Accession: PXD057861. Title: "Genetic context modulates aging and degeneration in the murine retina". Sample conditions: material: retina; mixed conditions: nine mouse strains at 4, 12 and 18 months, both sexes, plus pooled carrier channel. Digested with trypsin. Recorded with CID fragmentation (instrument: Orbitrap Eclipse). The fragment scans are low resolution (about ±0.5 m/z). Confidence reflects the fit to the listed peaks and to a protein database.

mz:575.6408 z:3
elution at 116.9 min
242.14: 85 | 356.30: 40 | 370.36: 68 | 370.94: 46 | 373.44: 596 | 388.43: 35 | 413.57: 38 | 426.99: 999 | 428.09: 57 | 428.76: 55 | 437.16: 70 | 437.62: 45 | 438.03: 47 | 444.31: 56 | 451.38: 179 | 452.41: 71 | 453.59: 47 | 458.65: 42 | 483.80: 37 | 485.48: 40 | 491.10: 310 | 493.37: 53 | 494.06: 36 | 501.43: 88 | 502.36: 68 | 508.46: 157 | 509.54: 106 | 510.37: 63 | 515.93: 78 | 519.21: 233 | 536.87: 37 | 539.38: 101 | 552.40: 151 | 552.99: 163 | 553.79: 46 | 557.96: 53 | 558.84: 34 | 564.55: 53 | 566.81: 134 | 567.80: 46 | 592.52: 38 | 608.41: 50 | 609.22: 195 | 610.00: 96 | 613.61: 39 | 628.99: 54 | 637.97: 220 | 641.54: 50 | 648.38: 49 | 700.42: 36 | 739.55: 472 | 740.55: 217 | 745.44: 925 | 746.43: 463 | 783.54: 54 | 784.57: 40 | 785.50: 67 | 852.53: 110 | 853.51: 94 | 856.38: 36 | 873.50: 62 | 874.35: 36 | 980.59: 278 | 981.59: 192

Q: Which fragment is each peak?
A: 373.44: y7^2, 426.99: b4^2, 444.31: y4, 491.10: b5^2, 501.43: y5, 539.38: b6^2, 592.52: b2, 641.54: b8^2, 648.38: y6, 739.55: b3, 740.55: b3 13C, 745.44: y7, 746.43: y7 13C, 852.53: b4, 873.50: y8, 874.35: y8 13C, 980.59: b5, 981.59: b5 13C

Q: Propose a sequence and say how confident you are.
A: [+304.2071]-TWFLQPFGPDGR [99%]

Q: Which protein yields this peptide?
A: Thrombospondin type-1 domain-containing protein 7A (Thsd7a, Q69ZU6), residues 1580 to 1591.

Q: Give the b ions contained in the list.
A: b2, b3, b4, b5, b6 and b8.

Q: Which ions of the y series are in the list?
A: y4, y5, y6, y7 and y8.